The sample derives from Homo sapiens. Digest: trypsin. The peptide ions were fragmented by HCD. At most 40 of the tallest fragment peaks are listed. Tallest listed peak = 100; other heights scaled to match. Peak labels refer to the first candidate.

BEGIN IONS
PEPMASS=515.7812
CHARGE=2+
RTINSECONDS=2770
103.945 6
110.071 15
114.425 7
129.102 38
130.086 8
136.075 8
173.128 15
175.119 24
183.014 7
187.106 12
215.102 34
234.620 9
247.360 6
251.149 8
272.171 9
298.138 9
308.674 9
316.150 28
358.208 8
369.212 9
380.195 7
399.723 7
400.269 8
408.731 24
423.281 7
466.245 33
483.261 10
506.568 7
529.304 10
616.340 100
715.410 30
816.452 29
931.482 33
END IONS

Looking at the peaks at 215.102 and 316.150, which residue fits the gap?
Between the peaks lies a gap of 101.048, matching threonine (T), for which the residue mass is 101.048.

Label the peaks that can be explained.
175.119 y1 | 272.171 y2 | 400.269 y3 | 529.304 y4 | 616.340 y5 | 308.674 y5 2+ | 715.410 y6 | 358.208 y6 2+ | 816.452 y7 | 408.731 y7 2+ | 931.482 y8 | 466.245 y8 2+ | 215.102 b2 | 316.150 b3 | 380.195 b7 2+ | 399.723 y7-H2O 2+ | 298.138 b3-H2O | 187.106 a2

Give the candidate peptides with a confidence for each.
VDTVSEKPR (confidence 99%)

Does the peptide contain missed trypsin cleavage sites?
No missed sites.

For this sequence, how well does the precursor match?
The m/z should be 515.7800 in theory, so the error is +2.3 ppm.

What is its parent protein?
Histone-lysine N-methyltransferase NSD3 (NSD3, Q9BZ95), residues 231 to 239.

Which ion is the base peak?
What appears at m/z 616.340 is y5, namely the last 5 residues (SEKPR), charge 1+.